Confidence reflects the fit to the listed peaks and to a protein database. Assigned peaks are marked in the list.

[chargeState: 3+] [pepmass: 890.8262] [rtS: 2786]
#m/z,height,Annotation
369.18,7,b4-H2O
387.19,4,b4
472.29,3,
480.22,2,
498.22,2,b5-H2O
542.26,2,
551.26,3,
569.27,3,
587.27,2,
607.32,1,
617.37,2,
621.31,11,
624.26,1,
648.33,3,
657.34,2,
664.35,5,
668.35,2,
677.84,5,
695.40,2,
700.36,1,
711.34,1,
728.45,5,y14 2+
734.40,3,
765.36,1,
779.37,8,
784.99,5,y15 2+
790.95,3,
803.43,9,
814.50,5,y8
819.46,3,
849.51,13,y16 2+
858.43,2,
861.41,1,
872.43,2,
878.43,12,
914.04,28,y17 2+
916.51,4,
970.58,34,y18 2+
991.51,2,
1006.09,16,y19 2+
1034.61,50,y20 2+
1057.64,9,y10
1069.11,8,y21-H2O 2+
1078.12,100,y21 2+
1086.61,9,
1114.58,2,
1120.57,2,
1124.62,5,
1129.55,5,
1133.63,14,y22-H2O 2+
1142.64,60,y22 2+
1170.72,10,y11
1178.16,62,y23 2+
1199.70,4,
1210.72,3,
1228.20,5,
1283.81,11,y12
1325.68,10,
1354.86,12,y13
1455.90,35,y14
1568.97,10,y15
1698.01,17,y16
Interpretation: ESVAESGALEEITALLSRPSLATVVK (confident)
Elemental formula: C116H200N30O41
Explained intensity: 78%
Bonds covered: 15 of 25
Stretches of unproven order: E1-V3, S17-R18, P19-K26

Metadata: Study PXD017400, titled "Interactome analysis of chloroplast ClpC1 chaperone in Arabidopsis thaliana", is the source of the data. The sample was prepared from Arabidopsis thaliana. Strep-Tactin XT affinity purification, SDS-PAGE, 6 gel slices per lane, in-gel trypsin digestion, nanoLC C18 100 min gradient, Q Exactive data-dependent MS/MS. Recorded for this sample: material: rosette leaf, StrepTactin affinity eluate. Protein digestion was performed with trypsin. The experiment used Q Exactive as its mass spectrometer.